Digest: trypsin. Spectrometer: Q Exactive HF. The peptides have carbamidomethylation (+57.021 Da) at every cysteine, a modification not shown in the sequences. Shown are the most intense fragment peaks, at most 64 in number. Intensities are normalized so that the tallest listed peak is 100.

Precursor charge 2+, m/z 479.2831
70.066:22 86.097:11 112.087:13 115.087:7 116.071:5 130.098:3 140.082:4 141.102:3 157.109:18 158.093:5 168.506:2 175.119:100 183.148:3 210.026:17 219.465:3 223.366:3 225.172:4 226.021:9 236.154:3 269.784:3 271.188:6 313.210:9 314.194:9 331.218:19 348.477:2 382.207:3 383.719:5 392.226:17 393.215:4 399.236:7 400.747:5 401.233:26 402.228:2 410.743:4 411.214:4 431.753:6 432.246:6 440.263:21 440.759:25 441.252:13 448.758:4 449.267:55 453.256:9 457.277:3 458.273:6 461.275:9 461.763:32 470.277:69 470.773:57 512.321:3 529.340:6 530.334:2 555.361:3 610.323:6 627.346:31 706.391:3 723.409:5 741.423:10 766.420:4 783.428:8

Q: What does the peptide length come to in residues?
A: Residue count: 7.

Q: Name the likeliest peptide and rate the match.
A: RLELDRR [highly likely]

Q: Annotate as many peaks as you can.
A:
| m/z | ion |
|---|---|
| 86.097 | imm(L/I) |
| 112.087 | imm(R-NH3) |
| 157.109 | y1-H2O |
| 158.093 | y1-NH3 |
| 175.119 | y1 |
| 313.210 | y2-H2O |
| 314.194 | y2-NH3 |
| 331.218 | y2 |
| 382.207 | b3-NH3 |
| 383.719 | b6-NH3^2 |
| 392.226 | b6^2 |
| 399.236 | b3 |
| 401.233 | y6^2 |
| 470.277 | precursor-H2O^2 |
| 470.773 | precursor-NH3^2 |
| 512.321 | b4 |
| 610.323 | b5-NH3 |
| 627.346 | b5 |
| 766.420 | b6-NH3 |

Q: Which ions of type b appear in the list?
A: b3, b4, b5 and b6.

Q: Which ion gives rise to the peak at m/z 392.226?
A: For m/z 392.226, the assignment is b6^2: the first 6 residues (RLELDR), charge 2+.

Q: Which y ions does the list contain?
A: y1, y2 and y6.

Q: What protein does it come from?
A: Endopeptidase O (pepO, A0A0H2ZQ35, Streptococcus pneumoniae), residues 188 to 194.